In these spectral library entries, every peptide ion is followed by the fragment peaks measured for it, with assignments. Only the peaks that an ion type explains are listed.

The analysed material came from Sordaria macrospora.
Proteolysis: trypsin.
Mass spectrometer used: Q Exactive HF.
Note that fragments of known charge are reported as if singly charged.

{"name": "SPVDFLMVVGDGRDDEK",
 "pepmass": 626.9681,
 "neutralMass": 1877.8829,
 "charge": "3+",
 "Mz": [891.382,990.451,1089.519,1220.561,157.098,1595.740,719.332,185.093,376.187,258.146,263.105,276.156,169.134,312.156,1694.812,399.186,147.113,1480.713,1333.646,235.108,507.228,261.160,546.257,362.175,130.087,197.129,659.347,972.434,284.162,873.369,245.132,233.166,518.261],
 "intensity": [100,98,67,61,60,57,55,49,49,48,39,35,35,33,31,25,25,23,22,22,21,19,18,18,17,15,15,14,14,14,14,13,13],
 "label": ["y8","y9","y10","y11","a2","y14","y6","b2","internal-DFL","y2-18","internal-DF","y2","internal-PV-28","internal-PVD","y15","b4","y1","y13","y12","internal-DF-28","internal-DFLM","internal-FL","b5","internal-VDF","y1-17","internal-PV","b6","y9-18","b3","y8-18","internal-LM","internal-FL-28","a5"]}
Estimated confidence: secure